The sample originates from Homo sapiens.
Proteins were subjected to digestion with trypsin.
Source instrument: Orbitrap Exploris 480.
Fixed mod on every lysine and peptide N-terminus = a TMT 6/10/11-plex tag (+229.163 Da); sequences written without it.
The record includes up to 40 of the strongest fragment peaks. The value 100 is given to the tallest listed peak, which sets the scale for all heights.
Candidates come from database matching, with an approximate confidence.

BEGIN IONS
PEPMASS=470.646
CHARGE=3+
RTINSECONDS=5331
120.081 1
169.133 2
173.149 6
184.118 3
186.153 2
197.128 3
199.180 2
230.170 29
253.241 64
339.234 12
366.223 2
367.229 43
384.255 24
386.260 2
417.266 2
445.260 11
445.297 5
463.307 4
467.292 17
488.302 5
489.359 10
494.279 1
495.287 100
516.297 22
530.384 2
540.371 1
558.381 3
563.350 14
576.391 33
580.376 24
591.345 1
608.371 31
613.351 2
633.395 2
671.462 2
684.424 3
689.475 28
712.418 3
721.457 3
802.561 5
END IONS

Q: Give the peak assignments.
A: 489.359 is y2 +IK, 576.391 is y3 +S, 689.475 is y4 +I, 802.561 is y5 +L, 495.287 is b2 +QH, 608.371 is b3 +I, 721.457 is b4 +L, 558.381 is y3-H2O, 671.462 is y4-H2O, 591.345 is b3-NH3, 467.292 is a2, 580.376 is a3, 230.170 is whole tag

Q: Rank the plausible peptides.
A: QHILISIK
Match confidence: 0.95